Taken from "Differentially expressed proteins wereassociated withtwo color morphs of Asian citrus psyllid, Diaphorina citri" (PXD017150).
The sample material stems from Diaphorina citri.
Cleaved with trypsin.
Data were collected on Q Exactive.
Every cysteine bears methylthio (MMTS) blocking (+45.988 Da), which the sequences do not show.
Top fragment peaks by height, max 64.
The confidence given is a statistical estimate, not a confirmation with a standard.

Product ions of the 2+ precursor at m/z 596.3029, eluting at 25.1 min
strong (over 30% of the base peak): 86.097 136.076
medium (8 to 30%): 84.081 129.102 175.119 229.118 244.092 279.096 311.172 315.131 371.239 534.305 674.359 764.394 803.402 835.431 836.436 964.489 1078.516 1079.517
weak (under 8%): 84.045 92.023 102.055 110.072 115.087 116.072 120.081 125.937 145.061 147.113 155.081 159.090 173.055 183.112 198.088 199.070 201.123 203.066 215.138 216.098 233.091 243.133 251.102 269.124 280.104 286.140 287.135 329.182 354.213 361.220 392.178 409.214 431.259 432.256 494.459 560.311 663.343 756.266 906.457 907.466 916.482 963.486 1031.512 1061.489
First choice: LN[Deamidated]GAATEYPVR
Conf.: 99%
Alternative assignments: none
Formula: C52H82N14O18; Precursor mass error: -1.6 ppm; Bonds covered: 9 of 10; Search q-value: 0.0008; From protein: LOW QUALITY PROTEIN: apolipophorins-like (LOC103505251, A0A3Q0IJI9); Residues: 2628-2638; Taxon: Diaphorina citri
Fragment assignments: immonium E-18 (84.05) | immonium L/I (86.10) | immonium E (102.06) | immonium Y (136.08) | internal N[Deamidated]G-28 (145.06) | internal N[Deamidated]G (173.06) | y1 (175.12) | a2 (201.12) | b2 (229.12) | internal N[Deamidated]GA (244.09) | b3 (286.14) | internal N[Deamidated]GAA (315.13) | y3-17 (354.21) | y3 (371.24) | y7-18^2+ (409.21) | y4 (534.31) | y5 (663.34) | y6 (764.39) | y7 (835.43) | y9 (963.49) | y10-17 (1061.49) | y10 (1078.52)